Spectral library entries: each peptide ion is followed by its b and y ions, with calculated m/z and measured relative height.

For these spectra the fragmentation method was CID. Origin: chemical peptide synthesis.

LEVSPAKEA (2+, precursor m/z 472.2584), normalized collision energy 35
<peaks>
• (219.098 4%) "y2"
• (243.134 74%) "b2"
• (258.145 2%) "y5^2+"
• (301.661 1%) "y6^2+"
• (342.202 22%) "b3"
• (347.193 3%) "y3"
• (351.195 3%) "y7^2+"
• (363.213 1%) "b7^2+"
• (415.716 1%) "y8^2+"
• (427.735 26%) "b8^2+"
• (429.234 17%) "b4"
• (515.282 33%) "y5"
• (526.287 1%) "b5"
• (597.324 3%) "b6"
• (602.314 51%) "y6"
• (701.383 100%) "y7"
• (725.419 9%) "b7"
• (830.425 3%) "y8"
• (854.462 6%) "b8"
</peaks>

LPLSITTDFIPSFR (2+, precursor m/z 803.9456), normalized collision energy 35
<peaks>
• (322.187 1%) "y2"
• (324.228 2%) "b3"
• (409.219 1%) "y3"
• (411.260 6%) "b4"
• (441.229 1%) "y7^2+"
• (506.272 100%) "y4"
• (524.344 6%) "b5"
• (542.277 1%) "y9^2+"
• (619.356 15%) "y5"
• (625.392 4%) "b6"
• (642.335 1%) "y11^2+"
• (726.440 2%) "b7"
• (747.404 19%) "y13^2+"
• (766.425 21%) "y6"
• (841.467 12%) "b8"
• (881.452 21%) "y7"
• (982.499 25%) "y8"
• (988.535 12%) "b9"
• (1083.547 75%) "y9"
• (1101.619 30%) "b10"
• (1196.631 10%) "y10"
• (1198.672 1%) "b11"
• (1283.663 15%) "y11"
• (1285.704 1%) "b12"
• (1396.747 4%) "y12"
• (1432.772 1%) "b13"
• (1493.800 1%) "y13"
</peaks>

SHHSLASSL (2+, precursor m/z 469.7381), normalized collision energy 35
<peaks>
• (132.102 1%) "y1"
• (219.134 23%) "y2"
• (225.098 5%) "b2"
• (281.640 1%) "b5^2+"
• (306.166 11%) "y3"
• (317.159 6%) "b6^2+"
• (357.693 1%) "y7^2+"
• (360.675 13%) "b7^2+"
• (362.157 3%) "b3"
• (377.203 10%) "y4"
• (404.191 100%) "b8^2+"
• (426.222 1%) "y8^2+"
• (449.189 3%) "b4"
• (490.287 1%) "y5"
• (562.273 12%) "b5"
• (577.319 2%) "y6"
• (633.310 43%) "b6"
• (714.378 4%) "y7"
• (720.342 21%) "b7"
• (807.374 6%) "b8"
• (851.437 1%) "y8"
</peaks>

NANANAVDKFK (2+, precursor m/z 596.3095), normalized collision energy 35
<peaks>
• (186.087 16%) "b2"
• (294.181 26%) "y2"
• (300.130 12%) "b3"
• (354.208 5%) "y6^2+"
• (371.167 20%) "b4"
• (411.229 2%) "y7^2+"
• (422.276 61%) "y3"
• (446.748 6%) "y8^2+"
• (485.210 6%) "b5"
• (503.769 100%) "y9^2+"
• (523.257 4%) "b10^2+"
• (537.303 30%) "y4"
• (539.288 50%) "y10^2+"
• (556.247 15%) "b6"
• (636.372 26%) "y5"
• (655.316 9%) "b7"
• (707.409 30%) "y6"
• (770.343 38%) "b8"
• (821.452 65%) "y7"
• (892.489 55%) "y8"
• (898.438 7%) "b9"
• (1006.532 55%) "y9"
• (1045.506 23%) "b10"
• (1077.569 1%) "y10"
</peaks>

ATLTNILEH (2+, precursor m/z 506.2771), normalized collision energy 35
<peaks>
• (156.077 6%) "y1"
• (173.092 16%) "b2"
• (256.147 1%) "y4^2+"
• (285.119 9%) "y2"
• (286.176 3%) "b3"
• (313.169 1%) "y5^2+"
• (387.224 22%) "b4"
• (398.203 39%) "y3"
• (420.235 82%) "y7^2+"
• (470.759 18%) "y8^2+"
• (501.267 1%) "b5"
• (511.287 3%) "y4"
• (614.351 10%) "b6"
• (625.330 51%) "y5"
• (726.378 100%) "y6"
• (727.435 39%) "b7"
• (839.462 69%) "y7"
• (856.477 3%) "b8"
• (940.510 1%) "y8"
</peaks>

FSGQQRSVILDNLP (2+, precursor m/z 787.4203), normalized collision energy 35
<peaks>
• (229.155 1%) "y2"
• (235.108 1%) "b2"
• (292.129 1%) "b3"
• (343.198 3%) "y3"
• (396.193 1%) "b7^2+"
• (420.188 1%) "b4"
• (445.728 1%) "b8^2+"
• (458.225 1%) "y4"
• (502.270 1%) "b9^2+"
• (548.246 1%) "b5"
• (558.812 1%) "b10^2+"
• (571.309 1%) "y5"
• (577.830 1%) "y10^2+"
• (616.325 3%) "b11^2+"
• (641.859 1%) "y11^2+"
• (670.370 1%) "y12^2+"
• (673.347 13%) "b12^2+"
• (684.393 1%) "y6"
• (704.347 1%) "b6"
• (729.889 100%) "b13^2+"
• (791.379 1%) "b7"
• (870.493 1%) "y8"
• (890.448 4%) "b8"
• (1003.532 9%) "b9"
• (1026.594 1%) "y9"
• (1116.616 8%) "b10"
• (1154.653 1%) "y10"
• (1231.643 2%) "b11"
• (1282.711 1%) "y11"
• (1339.733 1%) "y12"
• (1345.686 1%) "b12"
• (1426.765 1%) "y13"
• (1458.770 1%) "b13"
</peaks>